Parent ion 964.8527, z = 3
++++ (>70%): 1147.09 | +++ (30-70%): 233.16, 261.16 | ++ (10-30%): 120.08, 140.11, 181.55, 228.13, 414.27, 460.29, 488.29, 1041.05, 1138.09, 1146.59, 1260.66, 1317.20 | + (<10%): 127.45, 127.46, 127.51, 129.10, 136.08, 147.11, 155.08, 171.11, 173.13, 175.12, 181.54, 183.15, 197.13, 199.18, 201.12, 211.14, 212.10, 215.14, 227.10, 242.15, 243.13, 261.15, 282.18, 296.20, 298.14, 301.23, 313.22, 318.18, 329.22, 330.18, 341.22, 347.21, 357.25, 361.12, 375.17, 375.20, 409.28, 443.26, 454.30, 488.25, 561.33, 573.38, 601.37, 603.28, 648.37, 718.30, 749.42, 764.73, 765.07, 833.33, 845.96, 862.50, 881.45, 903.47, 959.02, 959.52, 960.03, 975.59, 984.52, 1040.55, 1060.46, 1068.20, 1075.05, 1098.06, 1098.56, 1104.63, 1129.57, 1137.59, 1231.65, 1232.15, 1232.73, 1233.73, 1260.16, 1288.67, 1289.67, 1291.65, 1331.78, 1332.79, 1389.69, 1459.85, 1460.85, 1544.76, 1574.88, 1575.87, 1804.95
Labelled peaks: 120.08 imm F, 129.10 y1-H2O, 136.08 imm Y, 147.11 y1, 228.13 int IGG, 233.16 a2, 261.16 b2, 318.18 int FIG, 341.22 int IGGL, 357.25 y3, 375.20 int FIGG, 414.27 y4, 460.29 a5, 488.29 b5, 561.33 y5, 573.38 a6, 601.37 b6, 603.28 int PN(+0.98)YLN, 648.37 y6, 718.30 int PN(+0.98)YLND, 749.42 y7, 862.50 y8, 959.02 y17++, 959.52 y17++ isotope, 960.03 y17++ 2nd isotope, 975.59 y9, 1040.55 y18++, 1041.05 y18++ isotope, 1098.06 y19++, 1098.56 y19++ isotope, 1104.63 y10, 1137.59 y20-H2O++, 1138.09 y20-NH3++, 1146.59 y20++, 1231.65 y22++, 1232.15 y22++ isotope, 1232.73 y11, 1233.73 y11 isotope, 1260.16 y23++, 1331.78 y12, 1332.79 y12 isotope, 1459.85 y13, 1460.85 y13 isotope, 1574.88 y14, 1575.87 y14 isotope
Best candidate: LFIGGLPN(+0.98)YLNDDQVKELLTSFGPLK
Match probability: 70%
Other contenders: LFIGGLPNYLN(+0.98)DDQVKELLTSFGPLK, probability 25%
Protein match: Splicing factor U2AF 65 kDa subunit (U2AF2, P26368); Position in protein: 261-286; Neutral mass: 2891.536 Da

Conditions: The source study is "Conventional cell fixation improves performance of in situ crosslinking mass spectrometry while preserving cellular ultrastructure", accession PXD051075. Organisms in this study: Escherichia coli and Homo sapiens. Sample conditions: strain: A549; material: cells; treatment: 4% formaldehyde fixation; dose: 1 mM labeling reagent; time: 30 min labeling; medium: Ham's F-12K with 10% FBS. Enzymatic digestion was performed using trypsin. Spectra from Orbitrap Eclipse, fragmentation method HCD.